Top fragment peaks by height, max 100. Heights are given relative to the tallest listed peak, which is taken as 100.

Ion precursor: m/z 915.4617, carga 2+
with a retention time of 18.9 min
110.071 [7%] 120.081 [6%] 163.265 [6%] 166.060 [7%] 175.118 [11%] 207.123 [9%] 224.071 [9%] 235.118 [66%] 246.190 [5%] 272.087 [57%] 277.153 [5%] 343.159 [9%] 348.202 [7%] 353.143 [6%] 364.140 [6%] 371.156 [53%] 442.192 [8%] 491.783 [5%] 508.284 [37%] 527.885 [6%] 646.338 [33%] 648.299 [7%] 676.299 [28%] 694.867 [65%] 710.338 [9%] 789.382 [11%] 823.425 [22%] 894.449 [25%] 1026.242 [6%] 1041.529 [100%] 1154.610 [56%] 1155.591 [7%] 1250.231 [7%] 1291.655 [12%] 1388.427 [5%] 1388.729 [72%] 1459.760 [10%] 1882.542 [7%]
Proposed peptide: [Formyl]-NEVAPHIFAISDVAYR
Reliability: strong, 85%
Modifications: formylation on the N-terminus; Molecular formula: C83H124N22O25; Error: -1.1 ppm; Intensity explained: 89%; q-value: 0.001; Protein match: Myosin-2 heavy chain (mhcA, P08799); Location: 149-164; Measured neutral mass: 1828.909 Da; Order not fixed by the main ion series: N1-E2, S11-D12, V13-Y15
Interpreted peaks: 175.118 y1, 508.284 y4, 710.338 y6, 823.425 y7, 894.449 y8, 1041.529 y9, 1154.610 y10, 1291.655 y11, 646.338 y11²⁺, 1388.729 y12, 694.867 y12²⁺, 1459.760 y13, 272.087 b2, 371.156 b3, 442.192 b4, 676.299 b6, 789.382 b7, 353.143 b3-H2O, 343.159 a3, 207.123 int PH-CO, 235.118 int PH, 348.202 int PHI, 110.071 H immonium, 120.081 F immonium

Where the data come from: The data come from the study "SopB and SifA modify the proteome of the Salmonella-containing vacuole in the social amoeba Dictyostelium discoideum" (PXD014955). Species listed for the study: Dictyostelium discoideum and Salmonella enterica subsp. enterica serovar Typhimurium str. 14028S. Recorded for this sample: fraction: gel slice 1. Proteins were digested with trypsin. The spectra come from Q Exactive, and fragmentation was by HCD.